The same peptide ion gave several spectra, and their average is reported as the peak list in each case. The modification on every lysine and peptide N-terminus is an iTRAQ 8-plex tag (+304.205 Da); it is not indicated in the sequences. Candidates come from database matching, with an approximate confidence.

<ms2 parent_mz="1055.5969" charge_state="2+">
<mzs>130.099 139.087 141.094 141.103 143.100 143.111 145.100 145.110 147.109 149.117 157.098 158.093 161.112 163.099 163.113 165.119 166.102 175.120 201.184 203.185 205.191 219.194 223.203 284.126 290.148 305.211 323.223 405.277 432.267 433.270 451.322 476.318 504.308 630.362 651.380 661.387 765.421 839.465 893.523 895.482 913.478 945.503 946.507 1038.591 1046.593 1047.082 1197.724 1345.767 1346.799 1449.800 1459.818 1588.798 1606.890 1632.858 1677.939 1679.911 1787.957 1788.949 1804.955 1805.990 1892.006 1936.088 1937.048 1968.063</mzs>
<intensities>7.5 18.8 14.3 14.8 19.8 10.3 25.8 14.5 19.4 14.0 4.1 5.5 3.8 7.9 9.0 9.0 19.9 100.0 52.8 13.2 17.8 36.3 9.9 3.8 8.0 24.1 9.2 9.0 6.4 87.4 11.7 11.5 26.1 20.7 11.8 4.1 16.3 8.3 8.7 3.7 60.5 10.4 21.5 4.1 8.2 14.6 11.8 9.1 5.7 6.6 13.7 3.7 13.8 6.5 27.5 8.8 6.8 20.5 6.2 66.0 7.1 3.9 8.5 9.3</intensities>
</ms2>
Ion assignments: y1 at 175.120 | b1 at 433.270 | y8 at 913.478 | y12 at 1677.939 | b2 at 504.308 | intact tag at 305.211 | y5 at 630.362 | b4 at 765.421 | precursor-17^2 at 1047.082 | y11 at 1606.890 | y10 at 1459.818 | b3 at 651.380 | b5 at 1197.724 | a2 at 476.318 | y9 at 1345.767 | a1 at 405.277 | y12^2 at 839.465 | precursor-18^2 at 1046.593 | y2 at 290.148 | y1-17 at 158.093 | b12 at 1936.088 | internal PGE at 284.126 | y8-18 at 895.482
Sequence: QAFNKPGELNIDR, very high
Modifications: only the fixed ones | Molecular formula: C79[13C]14H152N26[15N]2O27 | Intensity explained: 46% | Bond coverage: 8 of 12 | Source protein: DNA topoisomerase 1 (topA, P06612) | Taxon: Escherichia coli

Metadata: The sample was prepared from Escherichia coli. Fragmentation was done with HCD.